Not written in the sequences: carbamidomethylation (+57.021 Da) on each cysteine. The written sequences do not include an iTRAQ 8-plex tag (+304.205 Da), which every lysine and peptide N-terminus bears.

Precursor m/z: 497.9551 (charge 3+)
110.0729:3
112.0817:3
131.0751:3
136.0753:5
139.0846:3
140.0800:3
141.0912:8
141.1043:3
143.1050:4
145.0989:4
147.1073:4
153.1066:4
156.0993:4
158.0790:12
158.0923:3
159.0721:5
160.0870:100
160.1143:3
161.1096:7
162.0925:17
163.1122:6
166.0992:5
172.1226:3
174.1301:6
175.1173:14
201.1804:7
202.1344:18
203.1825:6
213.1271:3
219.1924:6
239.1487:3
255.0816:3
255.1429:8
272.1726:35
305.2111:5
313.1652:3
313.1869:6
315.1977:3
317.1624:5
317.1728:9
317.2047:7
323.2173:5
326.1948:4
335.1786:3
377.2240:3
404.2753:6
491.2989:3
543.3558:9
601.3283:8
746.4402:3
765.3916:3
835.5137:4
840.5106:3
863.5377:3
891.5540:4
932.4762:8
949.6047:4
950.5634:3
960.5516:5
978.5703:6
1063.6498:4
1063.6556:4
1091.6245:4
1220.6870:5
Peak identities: Y immonium 136.08, y1-NH3 158.09, y1 175.12, y2-NH3 255.14, y2 272.17, intact tag 305.21, b1 404.28, b2-NH3 543.36, y5 601.33, y8 932.48, a6 950.56, b6-H2O 960.55, b6 978.57, a7 1063.65, b7 1091.62, b8 1220.69
Top hit: VRPAYSLEPR
Confidence: 99%
Could also be: none close
Molecular formula: C60[13C]7H110N19[15N]O18; Error: -5.2 ppm; Explained intensity: 28%; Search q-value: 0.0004; From protein: RNA-binding protein 15 (Rbm15, Q0VBL3); Residues: 338-347; Species: Mus musculus; Precursor neutral mass: 1490.843 Da; Order not fixed by the main ion series: P3-Y5

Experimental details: Sample source (organism): Mus musculus. The sample: material: cultured fibroblast cells; time: 24 h treatment; medium: DMEM with 10% fetal bovine serum; mixed in run: normal NIH-3T3 and Ras-transformed NIH-3T3 cells treated with vehicle (DMSO), geldanamycin, PU-H71 or pochoxime A. The enzyme used for digestion was trypsin. The instrument in this experiment was TripleTOF 5600.